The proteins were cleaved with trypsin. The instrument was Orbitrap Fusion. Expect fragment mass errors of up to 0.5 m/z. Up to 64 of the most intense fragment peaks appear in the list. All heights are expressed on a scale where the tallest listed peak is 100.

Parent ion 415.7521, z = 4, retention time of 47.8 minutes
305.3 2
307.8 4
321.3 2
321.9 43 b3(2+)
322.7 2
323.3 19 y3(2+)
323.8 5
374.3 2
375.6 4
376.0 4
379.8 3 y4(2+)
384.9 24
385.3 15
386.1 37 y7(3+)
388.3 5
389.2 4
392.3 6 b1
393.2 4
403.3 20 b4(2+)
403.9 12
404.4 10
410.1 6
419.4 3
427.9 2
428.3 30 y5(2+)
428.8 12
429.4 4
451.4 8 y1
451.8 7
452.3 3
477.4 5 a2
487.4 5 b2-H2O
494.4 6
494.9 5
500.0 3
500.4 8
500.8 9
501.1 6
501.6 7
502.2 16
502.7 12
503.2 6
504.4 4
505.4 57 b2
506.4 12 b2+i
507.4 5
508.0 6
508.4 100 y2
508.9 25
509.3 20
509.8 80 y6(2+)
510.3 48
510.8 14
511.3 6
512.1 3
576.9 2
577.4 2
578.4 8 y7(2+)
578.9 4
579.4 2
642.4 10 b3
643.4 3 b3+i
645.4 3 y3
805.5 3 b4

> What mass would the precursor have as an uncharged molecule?
Multiplying (m/z − 1.00728) by 4 gives a neutral mass of 1658.979 Da.

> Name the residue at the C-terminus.
K, that is, lysine.

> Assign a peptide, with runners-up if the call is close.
{"(tmtpro)-SLHYPLHGK(tmtpro)": "99%"}

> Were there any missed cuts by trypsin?
No, none.

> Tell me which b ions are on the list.
b1, b2, b3 and b4.

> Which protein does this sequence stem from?
Ig-like domain-containing protein (LOC717432, A0A5F8A179), residues 345 to 353.

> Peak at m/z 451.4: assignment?
m/z 451.4 is identified as y1, representing the last residue (K), charge 1+.